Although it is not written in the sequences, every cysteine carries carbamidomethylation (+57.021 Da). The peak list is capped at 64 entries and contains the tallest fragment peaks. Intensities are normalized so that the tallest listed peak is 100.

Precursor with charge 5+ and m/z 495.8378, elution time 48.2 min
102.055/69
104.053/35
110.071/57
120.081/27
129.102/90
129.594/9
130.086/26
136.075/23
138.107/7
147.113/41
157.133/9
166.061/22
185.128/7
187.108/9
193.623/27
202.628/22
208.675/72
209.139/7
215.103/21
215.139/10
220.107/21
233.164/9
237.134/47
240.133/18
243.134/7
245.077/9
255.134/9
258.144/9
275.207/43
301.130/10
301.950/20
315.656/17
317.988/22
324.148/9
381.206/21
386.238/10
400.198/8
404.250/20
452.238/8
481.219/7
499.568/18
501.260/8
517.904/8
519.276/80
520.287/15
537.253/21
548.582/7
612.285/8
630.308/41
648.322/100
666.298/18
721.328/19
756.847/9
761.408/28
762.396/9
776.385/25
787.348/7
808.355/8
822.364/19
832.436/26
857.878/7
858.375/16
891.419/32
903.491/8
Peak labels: y_1 +K = 147.113 | y_2 +K = 275.207 | y_2(2+) = 138.107 | y_3 +E = 404.250 | y_3(2+) = 202.628 | y_4 +D = 519.276 | y_5 +E = 648.322 | y_6 +L = 761.408 | y_6(2+) = 381.206 | y_7 +A = 832.436 | y_8 +A = 903.491 | y_8(2+) = 452.238 | b_2 +VH = 237.134 | b_3 +Y = 400.198 | b_4 +H = 537.253 | b_5 +E = 666.298 | b_11(2+) = 721.328 | b_11(3+) = 481.219 | b_13(2+) +MA = 822.364 | b_13(3+) = 548.582 | b_14(2+) +A = 857.878 | y_1-H2O = 129.102 | y_1-NH3 = 130.086 | y_2-NH3(2+) = 129.594 | y_3-H2O = 386.238 | y_3-H2O(2+) = 193.623 | y_4-H2O = 501.260 | y_5-H2O = 630.308 | y_5-H2O(2+) = 315.656 | a_2 = 209.139 | internal-AL-CO = 157.133 | internal-AL = 185.128 | internal-LE-CO = 215.139 | internal-KE-H2O = 240.133 | internal-LE = 243.134 | internal-ED = 245.077 | internal-KE = 258.144 | internal-HY = 301.130 | imm E = 102.055 | imm M = 104.053 | imm H = 110.071 | imm F = 120.081 | imm Y = 136.075
Rank 1: VHYHEFNKEEQMAALEDEKK
Estimated confidence: confident, 99%
Mods: none; Bond coverage: 13 of 19; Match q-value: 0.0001; Measured neutral mass: 2474.153 Da

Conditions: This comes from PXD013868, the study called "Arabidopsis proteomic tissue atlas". Taxonomy: Arabidopsis thaliana. Tissues homogenized, trypsin digested; full proteome fractionated by hydrophilic strong anion exchange (24 fractions), phosphopeptides IMAC-enriched and basic RP fractionated; native SEC (Superose 6, 80 fractions); DDA on Q Exactive HF. Conditions of this sample: strain: Columbia-0; genotype: wild type. Peptides were produced with trypsin as the protease. These are HCD spectra acquired on Q Exactive HF.